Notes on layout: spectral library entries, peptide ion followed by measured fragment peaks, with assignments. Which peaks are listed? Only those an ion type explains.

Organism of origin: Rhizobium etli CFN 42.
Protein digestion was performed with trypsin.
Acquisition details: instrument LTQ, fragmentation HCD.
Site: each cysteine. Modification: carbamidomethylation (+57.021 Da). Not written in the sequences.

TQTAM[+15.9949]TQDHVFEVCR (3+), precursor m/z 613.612
1) mz 110.072 abund 181 "Imm-H"
2) mz 175.120 abund 222 "y1"
3) mz 212.104 abund 122 "b2-H2O"
4) mz 230.115 abund 824 "b2"
5) mz 335.151 abund 116 "y2"
6) mz 434.220 abund 180 "y3"
7) mz 473.735 abund 97 "y7 2+"
8) mz 563.262 abund 165 "y4"
9) mz 607.943 abund 137 "prec-NH3 3+"
10) mz 645.801 abund 201 "y10 2+"
11) mz 687.320 abund 176 "y11-CH4SO 2+"
12) mz 710.331 abund 751 "y5"
13) mz 719.318 abund 287 "y11 2+"
14) mz 722.838 abund 268 "y12-CH4SO 2+"
15) mz 754.838 abund 422 "y12 2+"
16) mz 773.363 abund 631 "y13-CH4SO 2+"
17) mz 796.356 abund 139 "y13-H2O 2+"
18) mz 805.362 abund 1000 "y13 2+"
19) mz 809.401 abund 292 "y6"
20) mz 860.880 abund 101 "y14-NH3 2+"
21) mz 946.464 abund 266 "y7"
22) mz 1061.486 abund 275 "y8"
23) mz 1189.549 abund 115 "y9"
24) mz 1290.595 abund 120 "y10"
Match confidence: 0.99

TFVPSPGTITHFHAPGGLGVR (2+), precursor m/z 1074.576
1) mz 175.120 abund 377 "y1"
2) mz 221.130 abund 645 "a2"
3) mz 249.125 abund 1000 "b2"
4) mz 348.194 abund 166 "b3"
5) mz 655.392 abund 626 "y7"
6) mz 726.428 abund 293 "y8"
7) mz 808.938 abund 309 "y16 2+"
8) mz 863.488 abund 407 "y9"
9) mz 900.983 abund 304 "y18 2+"
10) mz 1010.562 abund 279 "y10"
11) mz 1011.562 abund 306 "y10 iso1"
12) mz 1066.055 abund 99 "prec-NH3 2+"
13) mz 1147.614 abund 295 "y11"
14) mz 1148.616 abund 297 "y11 iso1"
15) mz 1248.667 abund 246 "y12"
16) mz 1249.668 abund 374 "y12 iso1"
17) mz 1800.959 abund 135 "y18"
Match confidence: 0.99